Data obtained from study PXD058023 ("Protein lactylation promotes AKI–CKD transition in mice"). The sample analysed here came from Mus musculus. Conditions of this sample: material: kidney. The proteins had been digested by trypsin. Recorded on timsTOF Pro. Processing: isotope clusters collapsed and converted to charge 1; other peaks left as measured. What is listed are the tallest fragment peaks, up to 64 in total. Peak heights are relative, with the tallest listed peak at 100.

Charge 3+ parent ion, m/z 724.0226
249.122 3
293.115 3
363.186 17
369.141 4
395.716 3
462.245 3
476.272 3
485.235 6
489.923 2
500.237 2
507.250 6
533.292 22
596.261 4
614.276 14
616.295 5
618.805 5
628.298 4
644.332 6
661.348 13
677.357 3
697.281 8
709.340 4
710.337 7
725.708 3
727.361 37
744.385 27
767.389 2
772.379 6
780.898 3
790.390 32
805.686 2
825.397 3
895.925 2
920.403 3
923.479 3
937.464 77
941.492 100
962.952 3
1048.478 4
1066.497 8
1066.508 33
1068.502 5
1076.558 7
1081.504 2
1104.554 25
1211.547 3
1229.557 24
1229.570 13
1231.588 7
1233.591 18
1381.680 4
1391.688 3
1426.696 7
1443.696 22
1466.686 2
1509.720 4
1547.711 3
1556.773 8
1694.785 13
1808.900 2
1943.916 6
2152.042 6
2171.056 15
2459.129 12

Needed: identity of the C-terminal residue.
The residue is lysine (K).

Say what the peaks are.
y3	363.186
y4	476.272
y5	533.292
y6	661.348
y7	790.390
y8	937.464
y9	1066.508
y10	1229.570
y11	1443.696
y12	1556.773
b4	485.235
b5	614.276
b6	727.361
b7	941.492
b8	1104.554
b9	1233.591
b11	1509.720
b13	1694.785
y7-H2O	772.379
y10-H2O	1211.547
y15-H2O^2+	962.952
b5-H2O	596.261
b6-NH3	710.337
b7-H2O	923.479
b7-H2O^2+	462.245
b14-NH3^2+	895.925
a8	1076.558
int. YE	293.115
int. EQEL	500.237

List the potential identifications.
VQEQELK[hydroxyisobutyryl]YEFEQGLSEK
Match confidence: highly likely, 90%
Competing matches: n/a

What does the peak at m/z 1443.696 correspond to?
m/z 1443.696, ion y11, the last 11 residues (KYEFEQGLSEK), charge 1+.

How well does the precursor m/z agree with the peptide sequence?
Calc. m/z 724.0232, error -0.8 ppm.

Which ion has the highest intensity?
mz=941.492; ion=b7; description=the first 7 residues (VQEQELK), charge 1+